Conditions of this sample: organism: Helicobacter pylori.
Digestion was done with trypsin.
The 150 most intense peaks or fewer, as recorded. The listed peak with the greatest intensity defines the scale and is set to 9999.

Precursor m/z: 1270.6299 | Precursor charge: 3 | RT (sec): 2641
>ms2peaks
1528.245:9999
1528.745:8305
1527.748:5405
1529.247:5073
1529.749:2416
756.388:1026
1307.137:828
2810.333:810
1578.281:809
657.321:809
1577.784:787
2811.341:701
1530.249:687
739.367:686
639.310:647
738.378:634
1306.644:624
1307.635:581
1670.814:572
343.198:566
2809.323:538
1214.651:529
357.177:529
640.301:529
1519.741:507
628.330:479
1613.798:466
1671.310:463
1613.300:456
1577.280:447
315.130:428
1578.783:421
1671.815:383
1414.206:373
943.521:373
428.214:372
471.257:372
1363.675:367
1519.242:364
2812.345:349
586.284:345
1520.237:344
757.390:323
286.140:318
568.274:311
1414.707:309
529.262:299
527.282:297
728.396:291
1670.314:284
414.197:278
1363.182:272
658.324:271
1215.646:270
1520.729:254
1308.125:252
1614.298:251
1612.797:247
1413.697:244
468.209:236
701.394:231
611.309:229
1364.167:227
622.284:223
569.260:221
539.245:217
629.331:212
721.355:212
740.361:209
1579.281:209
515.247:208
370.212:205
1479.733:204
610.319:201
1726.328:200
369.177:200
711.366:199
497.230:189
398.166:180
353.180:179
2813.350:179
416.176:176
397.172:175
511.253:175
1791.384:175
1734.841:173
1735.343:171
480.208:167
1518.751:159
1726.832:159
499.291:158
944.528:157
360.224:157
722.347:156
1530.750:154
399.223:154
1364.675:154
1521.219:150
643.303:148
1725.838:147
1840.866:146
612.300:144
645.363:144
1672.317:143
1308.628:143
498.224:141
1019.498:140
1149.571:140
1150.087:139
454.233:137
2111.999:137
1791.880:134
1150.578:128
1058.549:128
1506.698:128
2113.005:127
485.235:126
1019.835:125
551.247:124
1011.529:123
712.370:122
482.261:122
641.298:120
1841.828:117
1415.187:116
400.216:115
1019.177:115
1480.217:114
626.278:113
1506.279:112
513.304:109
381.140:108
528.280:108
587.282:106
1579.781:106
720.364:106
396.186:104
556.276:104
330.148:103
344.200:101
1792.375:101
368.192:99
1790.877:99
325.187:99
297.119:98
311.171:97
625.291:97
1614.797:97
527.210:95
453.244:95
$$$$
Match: TQLQDAVPMTLGQEFETYALMIDRDIEQVLDAR
Posterior probability: 90%
Modified residues: none
Share of listed intensity explained: 76%
Backbone bonds with an ion: 15 of 32
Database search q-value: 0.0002
From protein: Aspartate ammonia-lyase (AA977_02990, A0A1A9HDY7)
Position in protein: 185-217
Observed mass: 3808.868 Da
Order not shown by the fragments: T1-Q2, P8-M9, G12-E14, F15-E16, T17-D23, I26-E27, Q28-R33
Peak assignments: 286.14 -> internal DAV; 315.13 -> internal QDA; 325.19 -> b3-H2O; 330.15 -> internal PMT; 343.20 -> b3; 344.20 -> b3 isotope; 357.18 -> internal LQD; 370.21 -> internal QLQ; 399.22 -> internal VLDA; 400.22 -> internal TLGQ; 414.20 -> internal QDAV; 428.21 -> internal LQDA; 453.24 -> b4-H2O; 454.23 -> b4-NH3; 471.26 -> b4; 485.24 -> internal QLQD; 568.27 -> b5-H2O; 569.26 -> b5-NH3; 586.28 -> b5; 587.28 -> b5 isotope; 639.31 -> b6-H2O; 657.32 -> b6; 658.32 -> b6 isotope; 701.39 -> y6; 728.40 -> a7; 738.38 -> b7-H2O; 739.37 -> b7-NH3; 756.39 -> b7; 757.39 -> b7 isotope; 943.52 -> y8; 944.53 -> y8 isotope; 1011.53 -> y17++; 1058.55 -> y9; 1149.57 -> y19++; 1214.65 -> y10; 1215.65 -> y10 isotope; 1306.64 -> y22++; 1307.14 -> y22++ isotope; 1307.64 -> y22++ 2nd isotope; 1308.13 -> y22++ 3rd isotope; 1363.18 -> y23++; 1363.68 -> y23++ isotope; 1364.17 -> y23++ 2nd isotope; 1364.68 -> y23++ 3rd isotope; 1413.70 -> y24++; 1414.21 -> y24++ isotope; 1414.71 -> y24++ 2nd isotope; 1518.75 -> y26-H2O++; 1519.24 -> y26-NH3++; 1519.74 -> y26-NH3++ isotope; 1520.24 -> y26-NH3++ 2nd isotope; 1520.73 -> y26-NH3++ 3rd isotope; 1527.75 -> y26++; 1528.25 -> y26++ isotope; 1528.75 -> y26++ 2nd isotope; 1529.25 -> y26++ 3rd isotope; 1577.28 -> y27++; 1577.78 -> y27++ isotope; 1578.28 -> y27++ 2nd isotope; 1578.78 -> y27++ 3rd isotope; 1612.80 -> y28++; 1613.30 -> y28++ isotope; 1613.80 -> y28++ 2nd isotope; 1614.30 -> y28++ 3rd isotope; 1670.31 -> y29++; 1670.81 -> y29++ isotope; 1671.31 -> y29++ 2nd isotope; 1671.82 -> y29++ 3rd isotope; 1725.84 -> y30-NH3++; 1726.33 -> y30-NH3++ isotope; 1726.83 -> y30-NH3++ 2nd isotope; 1790.88 -> y31++; 1791.38 -> y31++ isotope; 1791.88 -> y31++ 2nd isotope; 1792.38 -> y31++ 3rd isotope